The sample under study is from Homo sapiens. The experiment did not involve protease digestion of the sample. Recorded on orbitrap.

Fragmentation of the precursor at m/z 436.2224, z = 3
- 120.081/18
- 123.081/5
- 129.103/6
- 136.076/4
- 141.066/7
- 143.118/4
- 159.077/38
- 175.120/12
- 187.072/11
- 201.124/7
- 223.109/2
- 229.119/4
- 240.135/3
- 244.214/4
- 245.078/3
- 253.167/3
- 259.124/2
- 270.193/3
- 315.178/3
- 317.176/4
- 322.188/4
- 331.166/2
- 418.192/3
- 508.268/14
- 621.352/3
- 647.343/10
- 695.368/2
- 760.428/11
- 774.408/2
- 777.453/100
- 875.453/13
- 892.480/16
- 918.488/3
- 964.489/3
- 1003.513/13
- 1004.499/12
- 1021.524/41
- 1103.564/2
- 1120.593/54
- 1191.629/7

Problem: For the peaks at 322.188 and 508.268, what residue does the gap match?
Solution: Subtraction gives 186.080, which matches the residue mass of tryptophan (W) (186.079).

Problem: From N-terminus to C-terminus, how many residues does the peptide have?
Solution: Peptide length = 10 residues.

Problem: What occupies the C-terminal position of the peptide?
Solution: R, arginine.

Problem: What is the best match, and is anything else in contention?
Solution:
1) DAVEDLRWFR: 0.99

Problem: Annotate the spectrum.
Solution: y5 = 777.453; y8 = 1120.593; y7 = 1021.524; a2 = 159.077; imm F = 120.081; y6 = 892.480; y3 = 508.268; y7-H2O = 1003.513; y6-NH3 = 875.453; y1 = 175.120; y7-NH3 = 1004.499; b2 = 187.072; y5-NH3 = 760.428; y4-NH3 = 647.343; y9 = 1191.629; internal VE-CO = 201.124; y2 = 322.188; internal VE = 229.119; internal LR = 270.193; internal ED = 245.078; y8-NH3 = 1103.564

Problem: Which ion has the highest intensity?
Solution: m/z 777.453 is labelled y5, which refers to the last 5 residues (LRWFR), charge 1+.

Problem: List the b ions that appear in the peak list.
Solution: b2.